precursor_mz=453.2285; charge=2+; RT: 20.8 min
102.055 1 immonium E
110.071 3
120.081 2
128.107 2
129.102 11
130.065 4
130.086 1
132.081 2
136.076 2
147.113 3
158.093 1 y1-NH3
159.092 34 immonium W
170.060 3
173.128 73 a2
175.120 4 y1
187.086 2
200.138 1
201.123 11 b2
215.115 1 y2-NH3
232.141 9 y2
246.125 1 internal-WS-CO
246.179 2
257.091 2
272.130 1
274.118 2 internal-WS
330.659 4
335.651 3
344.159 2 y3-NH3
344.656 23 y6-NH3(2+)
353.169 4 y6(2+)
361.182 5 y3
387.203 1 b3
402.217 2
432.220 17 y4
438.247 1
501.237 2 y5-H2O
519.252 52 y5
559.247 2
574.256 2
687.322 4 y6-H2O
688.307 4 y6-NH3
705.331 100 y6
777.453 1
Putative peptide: SIWSAEGR
Reliability: very high, 99%
Mods: none
Error: +2.4 ppm
Share of listed intensity explained: 86%
Backbone bonds with an ion: 6 of 7
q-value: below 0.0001
From protein: Adenylosuccinate lyase (Amuc_1941, B2UNN8)
Stretches of unproven order: S1-I2

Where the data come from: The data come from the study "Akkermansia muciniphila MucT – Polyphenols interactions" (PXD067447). Sample organism: Akkermansia muciniphila ATCC BAA-835. The sample: strain: MucT (ATCC BAA-835); material: cells; medium: basal medium; treatment: vehicle control; time: 12 h. Cleaved with trypsin. Which instrument and fragmentation? Orbitrap Exploris 480 and HCD.